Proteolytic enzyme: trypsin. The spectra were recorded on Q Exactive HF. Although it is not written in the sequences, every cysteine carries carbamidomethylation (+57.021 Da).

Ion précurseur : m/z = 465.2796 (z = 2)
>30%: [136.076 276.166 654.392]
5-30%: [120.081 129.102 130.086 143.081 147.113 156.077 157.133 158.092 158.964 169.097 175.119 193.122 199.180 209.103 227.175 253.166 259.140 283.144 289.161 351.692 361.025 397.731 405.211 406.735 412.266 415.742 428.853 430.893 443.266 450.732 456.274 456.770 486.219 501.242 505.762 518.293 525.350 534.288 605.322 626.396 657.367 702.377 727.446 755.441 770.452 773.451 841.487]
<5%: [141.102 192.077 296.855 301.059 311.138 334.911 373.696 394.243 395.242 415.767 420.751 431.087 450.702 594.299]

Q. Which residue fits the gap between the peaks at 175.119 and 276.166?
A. Gap of 101.047 observed, consistent with residue mass 101.048 for threonine (T).

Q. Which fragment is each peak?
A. y1 = 175.119 | y2 = 276.166 | y3 = 405.211 | y4 = 518.293 | y6^2+ = 394.243 | b2 = 143.081 | b4 = 412.266 | b5 = 525.350 | b6 = 654.392 | b7 = 755.441 | y1-17 = 158.092 | y2-17 = 259.140 | y5-17 = 657.367 | y6-17 = 770.452 | y7-17 = 841.487 | b4-17 = 395.242 | a6 = 626.396 | a7 = 727.446 | parent-18^2+ = 456.274 | parent-17^2+ = 456.770

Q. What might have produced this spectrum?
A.
- AAIRLETR [0.95]

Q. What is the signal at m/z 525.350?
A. Peak m/z 525.350 -> b5: the first 5 residues (AAIRL), charge 1+.

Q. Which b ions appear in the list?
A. b2, b4, b5, b6 and b7.